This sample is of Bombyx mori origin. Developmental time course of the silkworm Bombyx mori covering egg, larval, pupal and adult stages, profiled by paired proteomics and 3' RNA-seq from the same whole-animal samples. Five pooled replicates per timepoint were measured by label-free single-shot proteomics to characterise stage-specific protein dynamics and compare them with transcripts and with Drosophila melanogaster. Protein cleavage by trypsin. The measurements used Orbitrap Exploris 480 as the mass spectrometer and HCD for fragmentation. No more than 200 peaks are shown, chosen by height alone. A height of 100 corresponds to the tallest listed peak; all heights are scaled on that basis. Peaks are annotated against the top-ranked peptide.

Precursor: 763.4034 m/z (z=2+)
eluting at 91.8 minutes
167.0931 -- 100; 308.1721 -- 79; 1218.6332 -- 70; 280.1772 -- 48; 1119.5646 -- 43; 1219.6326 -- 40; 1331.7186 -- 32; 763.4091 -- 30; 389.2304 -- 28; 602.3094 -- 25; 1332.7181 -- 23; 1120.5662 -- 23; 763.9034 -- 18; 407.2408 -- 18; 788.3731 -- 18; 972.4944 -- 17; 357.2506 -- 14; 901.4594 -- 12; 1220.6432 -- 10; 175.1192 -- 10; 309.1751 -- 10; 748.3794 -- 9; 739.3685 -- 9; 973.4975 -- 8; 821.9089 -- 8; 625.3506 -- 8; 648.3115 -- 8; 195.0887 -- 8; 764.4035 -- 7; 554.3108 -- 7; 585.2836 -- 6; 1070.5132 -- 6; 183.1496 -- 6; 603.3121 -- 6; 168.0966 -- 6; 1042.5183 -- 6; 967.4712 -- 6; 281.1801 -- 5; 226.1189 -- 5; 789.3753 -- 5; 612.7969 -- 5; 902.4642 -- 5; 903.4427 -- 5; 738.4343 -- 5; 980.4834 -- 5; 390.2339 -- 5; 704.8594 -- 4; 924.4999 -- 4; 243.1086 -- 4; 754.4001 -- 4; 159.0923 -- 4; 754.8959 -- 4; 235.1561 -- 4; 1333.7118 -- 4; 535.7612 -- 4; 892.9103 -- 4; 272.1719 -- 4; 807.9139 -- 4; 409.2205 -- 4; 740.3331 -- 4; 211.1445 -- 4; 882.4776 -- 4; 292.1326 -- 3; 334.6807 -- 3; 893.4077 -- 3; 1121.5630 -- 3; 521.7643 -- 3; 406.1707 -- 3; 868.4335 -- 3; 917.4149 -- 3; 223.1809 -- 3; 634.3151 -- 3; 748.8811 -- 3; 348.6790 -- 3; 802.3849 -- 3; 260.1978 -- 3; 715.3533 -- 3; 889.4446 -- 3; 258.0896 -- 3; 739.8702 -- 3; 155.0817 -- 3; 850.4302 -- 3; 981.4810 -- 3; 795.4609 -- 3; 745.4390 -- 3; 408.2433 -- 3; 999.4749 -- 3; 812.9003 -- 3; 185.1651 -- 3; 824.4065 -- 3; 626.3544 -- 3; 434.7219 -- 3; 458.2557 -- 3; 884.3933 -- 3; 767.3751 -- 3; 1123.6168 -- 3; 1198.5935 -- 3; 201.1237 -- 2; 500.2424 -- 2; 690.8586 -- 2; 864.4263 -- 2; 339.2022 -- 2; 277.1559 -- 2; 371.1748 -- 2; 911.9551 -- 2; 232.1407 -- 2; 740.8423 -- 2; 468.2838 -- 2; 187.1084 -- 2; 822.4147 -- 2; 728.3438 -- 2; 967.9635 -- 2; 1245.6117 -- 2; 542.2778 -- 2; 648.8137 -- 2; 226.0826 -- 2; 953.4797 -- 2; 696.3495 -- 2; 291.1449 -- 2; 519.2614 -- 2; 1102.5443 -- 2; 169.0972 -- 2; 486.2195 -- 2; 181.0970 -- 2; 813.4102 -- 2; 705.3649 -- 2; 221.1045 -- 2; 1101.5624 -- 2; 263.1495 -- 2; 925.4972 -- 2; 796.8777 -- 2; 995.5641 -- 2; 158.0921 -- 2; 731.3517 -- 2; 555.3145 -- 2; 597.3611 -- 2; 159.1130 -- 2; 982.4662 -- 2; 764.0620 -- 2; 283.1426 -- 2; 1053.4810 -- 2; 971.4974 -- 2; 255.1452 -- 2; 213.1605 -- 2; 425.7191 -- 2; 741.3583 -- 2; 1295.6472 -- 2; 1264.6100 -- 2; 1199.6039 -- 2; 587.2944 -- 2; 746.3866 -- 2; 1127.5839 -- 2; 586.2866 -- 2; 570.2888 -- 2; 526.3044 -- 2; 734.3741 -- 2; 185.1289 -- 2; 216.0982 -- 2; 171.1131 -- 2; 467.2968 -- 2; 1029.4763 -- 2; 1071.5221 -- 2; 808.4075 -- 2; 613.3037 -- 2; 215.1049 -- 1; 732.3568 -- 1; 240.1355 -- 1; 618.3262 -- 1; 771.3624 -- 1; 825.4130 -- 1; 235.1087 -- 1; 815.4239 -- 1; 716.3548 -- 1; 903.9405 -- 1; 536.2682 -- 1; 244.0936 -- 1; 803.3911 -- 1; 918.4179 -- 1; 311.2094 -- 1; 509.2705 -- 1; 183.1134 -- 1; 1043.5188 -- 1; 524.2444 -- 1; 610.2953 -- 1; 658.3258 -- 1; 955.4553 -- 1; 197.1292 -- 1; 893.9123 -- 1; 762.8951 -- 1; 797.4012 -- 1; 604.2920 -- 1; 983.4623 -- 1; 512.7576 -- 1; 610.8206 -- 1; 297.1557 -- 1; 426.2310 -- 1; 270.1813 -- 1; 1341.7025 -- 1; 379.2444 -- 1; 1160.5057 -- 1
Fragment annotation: 175.1192 (y1+), 232.1407 (y2+), 602.3094 (y5+), 731.3517 (y6+), 788.3731 (y7+), 901.4594 (y8+), 972.4944 (y9+), 1119.5646 (y10+), 1218.6332 (y11+), 1331.7186 (y12+), 308.1721 (b2+), 407.2408 (b3+), 554.3108 (b4+), 625.3506 (b5+), 738.4343 (b6+), 795.4609 (b7+), 924.4999 (b8+), 158.0921 (y1-NH3+), 585.2836 (y5-NH3+), 1101.5624 (y10-H2O+), 1102.5443 (y10-NH3+), 389.2304 (b3-H2O+), 167.0931 (a1+), 280.1772 (a2+), 379.2444 (a3+), 754.4001 (p-H2O++), 171.1131 (internal IG), 185.1289 (internal AI), 185.1651 (internal LV-CO), 213.1605 (internal LV), 258.0896 (internal PC[Carbamidomethyl]), 371.1748 (internal PC[Carbamidomethyl]I), 168.0966 (a1+ 13C), 281.1801 (a2+ 13C), 309.1751 (b2+ 13C), 390.2339 (b3-H2O+ 13C), 408.2433 (b3+ 13C), 555.3145 (b4+ 13C), 586.2866 (y5-NH3+ 13C), 603.3121 (y5+ 13C), 626.3544 (b5+ 13C), 732.3568 (y6+ 13C), 754.8959 (p-H2O++ 13C), 789.3753 (y7+ 13C), 902.4642 (y8+ 13C), 925.4972 (b8+ 13C), 973.4975 (y9+ 13C), 1120.5662 (y10+ 13C), 1121.5630 (y10+ 13C2), 1219.6326 (y11+ 13C), 1220.6432 (y11+ 13C2), 1332.7181 (y12+ 13C), 1333.7118 (y12+ 13C2)
Proposed peptides:
#1 H[Carbamidomethyl]LVFAIGEPC[Carbamidomethyl]IGR [0.80]
#2 [Carbamidomethyl]-HLVFAIGEPC[Carbamidomethyl]IGR [0.10]
These differ only in where the modification sits.